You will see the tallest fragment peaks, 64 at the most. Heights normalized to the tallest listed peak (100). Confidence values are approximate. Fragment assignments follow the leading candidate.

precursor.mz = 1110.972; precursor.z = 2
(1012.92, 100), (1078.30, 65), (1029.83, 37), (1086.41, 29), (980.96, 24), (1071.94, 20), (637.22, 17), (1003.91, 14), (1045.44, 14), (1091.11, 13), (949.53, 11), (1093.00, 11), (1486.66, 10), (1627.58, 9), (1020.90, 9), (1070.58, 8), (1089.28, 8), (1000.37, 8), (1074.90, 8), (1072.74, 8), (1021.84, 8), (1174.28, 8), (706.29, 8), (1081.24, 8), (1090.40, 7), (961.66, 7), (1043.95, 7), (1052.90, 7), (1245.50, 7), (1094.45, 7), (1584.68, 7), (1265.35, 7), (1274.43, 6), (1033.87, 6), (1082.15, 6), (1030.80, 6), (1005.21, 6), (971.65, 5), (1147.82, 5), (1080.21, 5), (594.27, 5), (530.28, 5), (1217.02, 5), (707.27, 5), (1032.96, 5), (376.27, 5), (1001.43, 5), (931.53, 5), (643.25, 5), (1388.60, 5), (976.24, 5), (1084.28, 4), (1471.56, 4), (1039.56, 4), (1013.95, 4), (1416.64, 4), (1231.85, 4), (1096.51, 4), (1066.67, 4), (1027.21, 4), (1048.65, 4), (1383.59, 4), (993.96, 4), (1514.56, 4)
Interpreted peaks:
m/z 376.27: y1 +K[TMT6plex]
m/z 594.27: y3 +AM[Oxidation]
m/z 949.53: y6 +EII
m/z 1245.50: y8 +T[Phospho]D
m/z 1584.68: y11 +S[Phospho]GD
m/z 637.22: b3 +[TMT6plex]-EYD
m/z 976.24: b6 +S[Phospho]GD
m/z 1514.56: b10
m/z 1627.58: b11 +I
m/z 931.53: y6-H2O
m/z 1486.66: y11-H3PO4
m/z 706.29: b4-H3PO4
m/z 1174.28: b8-H3PO4
m/z 1416.64: b10-H3PO4
Call: [TMT6plex]-EYDS[Phospho]GDT[Phospho]DEIIAM[Oxidation]K[TMT6plex] 90%
Modifications: a TMT 6/10/11-plex tag on the N-terminus, phosphorylation on S4, phosphorylation on T7, oxidation on M13 and a TMT 6/10/11-plex tag on K14
Chemical formula: C82[13C]8H145N17[15N]2O39P2S
Monoisotopic mass: 2219.9352 Da
Explained intensity: 16%
From protein: Nucleolar protein 8 (NOL8, Q76FK4)
Protein positions: 375-388
Protein's organism: Homo sapiens
Neutral mass: 2219.929 Da
Residues whose order the peaks leave open: E1-D3, S4-D6, T7-D8, E9-I10, A12-M13

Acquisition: The sample material stems from Homo sapiens. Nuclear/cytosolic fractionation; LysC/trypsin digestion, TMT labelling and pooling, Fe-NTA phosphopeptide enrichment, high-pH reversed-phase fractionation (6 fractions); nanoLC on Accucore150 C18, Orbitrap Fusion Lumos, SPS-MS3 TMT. Enzyme: trypsin. Recorded with CID fragmentation (instrument: Orbitrap Fusion Lumos). Fragment m/z values are accurate only to about 0.5.